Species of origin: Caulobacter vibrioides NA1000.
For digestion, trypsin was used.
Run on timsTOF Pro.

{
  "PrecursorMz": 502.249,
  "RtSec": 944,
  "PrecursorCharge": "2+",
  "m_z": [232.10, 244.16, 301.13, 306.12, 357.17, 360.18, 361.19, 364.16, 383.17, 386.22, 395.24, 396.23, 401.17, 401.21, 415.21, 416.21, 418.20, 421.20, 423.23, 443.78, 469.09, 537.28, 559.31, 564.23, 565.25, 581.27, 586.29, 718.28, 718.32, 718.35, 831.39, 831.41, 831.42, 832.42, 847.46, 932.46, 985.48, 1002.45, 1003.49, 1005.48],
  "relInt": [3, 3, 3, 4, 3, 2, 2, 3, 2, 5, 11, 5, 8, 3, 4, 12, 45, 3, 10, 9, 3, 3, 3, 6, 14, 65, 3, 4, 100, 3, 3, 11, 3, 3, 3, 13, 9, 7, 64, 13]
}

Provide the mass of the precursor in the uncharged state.
The expression (m/z − 1.00728) × 2 evaluates to 1002.483 Da.

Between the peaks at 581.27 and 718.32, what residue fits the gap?
The interval measures 137.05 and matches histidine (H), residue mass 137.06.

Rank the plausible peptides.
ATLHYGGER
Confidence in the match: near certain, 99%
Not ruled out: n/a

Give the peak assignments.
418.20 is y(4); 581.27 is y(5); 718.32 is y(6); 831.41 is y(7); 416.21 is y(7)(2+); 932.46 is y(8); 423.23 is b(4); 586.29 is b(5); 401.17 is y(4)-NH3; 564.23 is y(5)-NH3; 395.24 is a(4); 1003.49 is precursor; 301.13 is internal-HY; 832.42 is y(7)+i

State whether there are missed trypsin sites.
The peptide contains none.